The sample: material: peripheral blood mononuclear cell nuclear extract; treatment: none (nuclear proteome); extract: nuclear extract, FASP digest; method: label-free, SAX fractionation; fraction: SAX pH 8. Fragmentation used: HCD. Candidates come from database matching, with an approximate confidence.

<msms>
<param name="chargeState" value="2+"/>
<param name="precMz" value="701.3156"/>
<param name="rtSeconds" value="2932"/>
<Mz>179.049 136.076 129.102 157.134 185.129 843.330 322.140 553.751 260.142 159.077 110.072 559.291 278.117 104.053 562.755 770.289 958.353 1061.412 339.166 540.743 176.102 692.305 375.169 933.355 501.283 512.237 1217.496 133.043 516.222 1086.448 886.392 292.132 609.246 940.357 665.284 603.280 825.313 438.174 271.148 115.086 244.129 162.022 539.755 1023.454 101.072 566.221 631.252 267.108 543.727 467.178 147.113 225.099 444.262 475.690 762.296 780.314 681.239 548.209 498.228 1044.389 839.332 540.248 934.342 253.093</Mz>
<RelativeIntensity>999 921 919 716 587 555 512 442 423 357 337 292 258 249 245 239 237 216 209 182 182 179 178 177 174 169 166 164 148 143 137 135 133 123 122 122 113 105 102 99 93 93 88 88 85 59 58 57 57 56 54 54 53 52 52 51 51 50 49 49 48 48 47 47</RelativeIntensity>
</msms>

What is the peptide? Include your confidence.
1) AIMKDPDDHTVC[+57.0215] (good)

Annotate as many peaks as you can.
- imm(M), 104.053
- imm(H), 110.072
- imm(C(cam)), 133.043
- a2, 157.134
- y1, 179.049
- b2, 185.129
- int. DH-CO, 225.099
- int. KD, 244.129
- int. DH, 253.093
- int. MK, 260.142
- y2, 278.117
- int. MKD, 375.169
- b4, 444.262
- b9(2+), 512.237
- y4, 516.222
- y9(2+), 543.727
- b10-H2O(2+), 553.751
- b5, 559.291
- b10(2+), 562.755
- int. PDDHT, 566.221
- b11-H2O(2+), 603.280
- y10(2+), 609.246
- y5, 631.252
- int. PDDHTV, 665.284
- prec-H2O(2+), 692.305
- y7-H2O, 825.313
- y7, 843.330
- b8, 886.392
- y8-H2O, 940.357
- y8, 958.353
- b9, 1023.454
- y9, 1086.448
- y10, 1217.496

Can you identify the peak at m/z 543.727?
Peak at m/z 543.727, assigned y9(2+): the last 9 residues (KDPDDHTVC), charge 2+.

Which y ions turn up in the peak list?
y1, y2, y4, y5, y7, y8, y9 and y10.